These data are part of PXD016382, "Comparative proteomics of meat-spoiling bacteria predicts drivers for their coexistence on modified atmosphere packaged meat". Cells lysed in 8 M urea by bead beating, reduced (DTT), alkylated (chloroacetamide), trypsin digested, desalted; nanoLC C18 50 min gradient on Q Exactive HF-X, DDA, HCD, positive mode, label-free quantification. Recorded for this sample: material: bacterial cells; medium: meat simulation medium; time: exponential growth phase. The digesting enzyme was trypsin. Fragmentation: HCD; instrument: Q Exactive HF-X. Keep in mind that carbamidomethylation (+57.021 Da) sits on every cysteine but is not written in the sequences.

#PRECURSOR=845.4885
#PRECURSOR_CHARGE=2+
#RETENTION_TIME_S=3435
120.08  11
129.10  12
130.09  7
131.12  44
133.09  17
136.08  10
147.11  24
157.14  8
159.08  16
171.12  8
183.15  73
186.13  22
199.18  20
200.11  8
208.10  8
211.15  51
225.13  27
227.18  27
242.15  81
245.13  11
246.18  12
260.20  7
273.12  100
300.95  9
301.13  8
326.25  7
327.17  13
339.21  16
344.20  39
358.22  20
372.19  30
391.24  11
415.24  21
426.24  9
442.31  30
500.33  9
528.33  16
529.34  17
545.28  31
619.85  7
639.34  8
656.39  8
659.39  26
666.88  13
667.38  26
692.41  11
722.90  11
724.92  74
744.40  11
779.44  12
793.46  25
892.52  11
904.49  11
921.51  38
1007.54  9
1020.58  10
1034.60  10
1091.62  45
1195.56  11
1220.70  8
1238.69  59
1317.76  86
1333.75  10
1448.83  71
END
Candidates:
1. LQPIFGIQTYSPVVK | 0.90
Mods: none
Matched intensity: 53%
Protein match: Probable tRNA sulfurtransferase (thiI, A0AAW8R8J1)
Taxon: Carnobacterium divergens
Labelled peaks: {"b2+": 242.15, "y13++": 724.92, "int PI-CO": 183.15, "y13+": 1448.83, "y11+": 1238.69, "int PI": 211.15, "y10+": 1091.62, "y8+": 921.51, "y4+": 442.31, "b2-NH3+": 225.13, "y7+": 793.46, "y1+": 147.11, "int PIFG": 415.24, "int PIF": 358.22, "y5+": 529.34, "b3+": 339.21, "int PIFGI": 528.33, "y1-H2O+": 129.10, "y2+": 246.18, "y6+": 692.41, "immonium F": 120.08, "y8-NH3+": 904.49, "immonium Y": 136.08, "y9+": 1034.60, "b6+": 656.39, "int GI": 171.12, "y1-NH3+": 130.09, "y11++": 619.85}